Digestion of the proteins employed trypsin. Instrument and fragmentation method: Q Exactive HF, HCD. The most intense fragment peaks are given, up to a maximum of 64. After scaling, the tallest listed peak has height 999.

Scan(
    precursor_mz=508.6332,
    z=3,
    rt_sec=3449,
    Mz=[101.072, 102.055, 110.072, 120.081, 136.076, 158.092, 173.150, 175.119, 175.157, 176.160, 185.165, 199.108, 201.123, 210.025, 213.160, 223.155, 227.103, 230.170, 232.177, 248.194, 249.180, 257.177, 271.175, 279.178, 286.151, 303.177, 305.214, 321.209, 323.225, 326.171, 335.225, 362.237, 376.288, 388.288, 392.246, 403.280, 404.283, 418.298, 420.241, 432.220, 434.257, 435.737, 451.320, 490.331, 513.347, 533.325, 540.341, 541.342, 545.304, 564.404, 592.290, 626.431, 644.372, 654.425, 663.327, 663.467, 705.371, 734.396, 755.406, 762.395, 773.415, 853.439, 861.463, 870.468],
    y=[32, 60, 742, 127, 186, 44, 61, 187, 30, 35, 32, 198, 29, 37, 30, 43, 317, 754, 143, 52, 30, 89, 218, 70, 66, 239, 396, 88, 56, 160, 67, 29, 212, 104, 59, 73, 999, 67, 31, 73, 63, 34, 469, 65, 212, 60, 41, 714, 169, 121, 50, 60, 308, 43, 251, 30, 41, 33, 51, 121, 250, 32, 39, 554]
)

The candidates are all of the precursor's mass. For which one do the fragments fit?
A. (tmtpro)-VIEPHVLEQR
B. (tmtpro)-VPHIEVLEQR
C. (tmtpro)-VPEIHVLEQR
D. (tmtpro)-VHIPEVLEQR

(tmtpro)-VHIPEVLEQR, candidate D. Per candidate, the matched b and y ions number 6 for A, 7 for B, 6 for C and 12 for D.

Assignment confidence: 99%
Marked peaks: b1 = 404.283, imm H = 110.072, b2 = 541.342, y7 = 870.468, cleaved tag = 305.214, internal PE = 227.103, y5 = 644.372, y6 = 773.415, y2 = 303.177, b2++ = 271.175, a2 = 513.347, a1 = 376.288, internal PE-CO = 199.108, y1 = 175.119, y4 = 545.304, internal PEV = 326.171, y3 = 432.220, y2-NH3 = 286.151, a3 = 626.431, imm E = 102.055, y6-H2O = 755.406, y1-NH3 = 158.092, b3 = 654.425, y7++ = 435.737, imm Q = 101.072, y7-NH3 = 853.439, internal VL-CO = 185.165, internal VL = 213.160